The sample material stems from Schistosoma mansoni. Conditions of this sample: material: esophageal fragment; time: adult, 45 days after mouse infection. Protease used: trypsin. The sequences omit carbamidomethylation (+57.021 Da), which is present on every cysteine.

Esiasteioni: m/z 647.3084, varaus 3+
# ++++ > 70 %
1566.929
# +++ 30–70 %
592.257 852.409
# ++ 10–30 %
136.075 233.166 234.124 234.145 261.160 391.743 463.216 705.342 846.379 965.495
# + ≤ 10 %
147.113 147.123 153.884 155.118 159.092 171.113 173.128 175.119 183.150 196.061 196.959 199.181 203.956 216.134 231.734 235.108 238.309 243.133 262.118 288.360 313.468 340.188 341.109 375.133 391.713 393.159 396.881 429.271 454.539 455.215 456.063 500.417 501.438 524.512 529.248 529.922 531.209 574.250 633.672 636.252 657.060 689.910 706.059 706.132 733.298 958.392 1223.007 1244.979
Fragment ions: y7 at 852.409; y5 at 592.257; y6 at 705.342; a2 at 234.124; y4 at 463.216; internal-IF-CO at 233.166; b7 at 846.379; y2 at 234.145; internal-IF at 261.160; y8 at 965.495; y5-H2O at 574.250; internal-MQD at 375.133; b6 at 733.298; y1 at 147.113; b2 at 262.118; internal-DPLE at 455.215; b8-NH3 at 958.392; b3 at 393.159; internal-PLE at 340.188; internal-LE at 243.133; y2-H2O at 216.134
ID: NFMQDPLEIFIENDSK - 99%
PTMs: none
Chemical formula: C86H130N20O29S
Calculated monoisotopic mass: 1938.9033 Da
Intensity explained: 49%
Cleavages seen: 11 of 15
Source protein: RNA helicase (G4V6L7)
Residues: 240-255
Organism: Schistosoma mansoni
Measured neutral mass: 1938.903 Da